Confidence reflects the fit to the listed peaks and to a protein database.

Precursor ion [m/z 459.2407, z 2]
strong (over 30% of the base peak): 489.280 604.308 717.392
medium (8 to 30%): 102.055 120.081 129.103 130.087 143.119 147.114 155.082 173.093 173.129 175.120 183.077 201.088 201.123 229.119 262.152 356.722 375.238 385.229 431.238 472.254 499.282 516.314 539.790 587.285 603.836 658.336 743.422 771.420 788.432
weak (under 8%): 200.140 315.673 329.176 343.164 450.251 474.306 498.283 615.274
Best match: EALDNLSR
How sure: very strong
Could also be: none in contention
Mods: none | Molecular formula: C37H64N12O15 | Mass error: +5.9 ppm | Intensity explained: 59% | Species: Acididesulfobacillus acetoxydans | Precursor neutral mass: 916.467 Da | Order not shown by the fragments: none
Fragment annotation:
175.120  y1
262.152  y2
375.238  y3
489.280  y4
604.308  y5
717.392  y6
788.432  y7
201.088  b2
472.254  y4-NH3
587.285  y5-NH3
183.077  b2-H2O
102.055  a1
173.093  a2
173.129  int(LS-CO)
201.123  int(LS)
229.119  int(LD)
343.164  int(LDN)

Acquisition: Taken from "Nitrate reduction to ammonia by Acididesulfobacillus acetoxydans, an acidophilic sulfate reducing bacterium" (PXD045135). Source species: Acididesulfobacillus acetoxydans. Protease used: trypsin. The measurements used Orbitrap Exploris 480 as the mass spectrometer and HCD for fragmentation.